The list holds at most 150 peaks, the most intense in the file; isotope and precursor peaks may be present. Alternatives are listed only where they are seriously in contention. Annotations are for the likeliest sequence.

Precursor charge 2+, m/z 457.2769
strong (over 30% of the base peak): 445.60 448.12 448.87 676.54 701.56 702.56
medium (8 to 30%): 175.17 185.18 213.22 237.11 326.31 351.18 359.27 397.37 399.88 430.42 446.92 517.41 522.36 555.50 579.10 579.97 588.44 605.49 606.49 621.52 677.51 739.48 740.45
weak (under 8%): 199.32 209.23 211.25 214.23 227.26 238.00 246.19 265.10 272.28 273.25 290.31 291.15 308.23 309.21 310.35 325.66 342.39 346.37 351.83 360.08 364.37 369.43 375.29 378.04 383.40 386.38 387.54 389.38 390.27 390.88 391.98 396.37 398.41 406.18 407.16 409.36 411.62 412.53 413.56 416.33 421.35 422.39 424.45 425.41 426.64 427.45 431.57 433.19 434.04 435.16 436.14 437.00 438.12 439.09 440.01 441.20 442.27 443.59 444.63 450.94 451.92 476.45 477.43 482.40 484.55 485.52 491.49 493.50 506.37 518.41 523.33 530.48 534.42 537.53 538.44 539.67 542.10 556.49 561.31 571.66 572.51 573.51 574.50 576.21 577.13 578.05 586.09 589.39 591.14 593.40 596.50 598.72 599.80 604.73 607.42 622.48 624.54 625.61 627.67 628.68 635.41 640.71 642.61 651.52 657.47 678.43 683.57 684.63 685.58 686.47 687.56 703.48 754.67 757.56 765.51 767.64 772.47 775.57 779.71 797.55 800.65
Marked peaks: y1 +R (175.17), y2 +P (272.28), y3 +S (359.27), y4 +A (430.42), y5 +S (517.41), y6 +A (588.44), y7 +L (701.56), b2 +IV (213.22), b3 +L (326.31), b4 +A (397.37), b6 +SA (555.50), b8 +SP (739.48), a2 (185.18), parent-H2O++ (448.12), y3 M+1 (360.08), b4 M+1 (398.41), y4 M+1 (431.57), y5 M+1 (518.41), y6 M+1 (589.39), y7 M+1 (702.56), b8 M+1 (740.45)
Peptide: IVLASASPR
Est. probability: 99%
Bond coverage: 7 of 8
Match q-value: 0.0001
Residues whose order the peaks leave open: I1-V2

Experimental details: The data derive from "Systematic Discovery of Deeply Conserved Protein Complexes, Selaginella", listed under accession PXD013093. In terms of species, the sample is from Selaginella moellendorffii. Digestion enzyme: trypsin. Instrument: Orbitrap Fusion Lumos. Fragment m/z values are accurate only to about 0.5.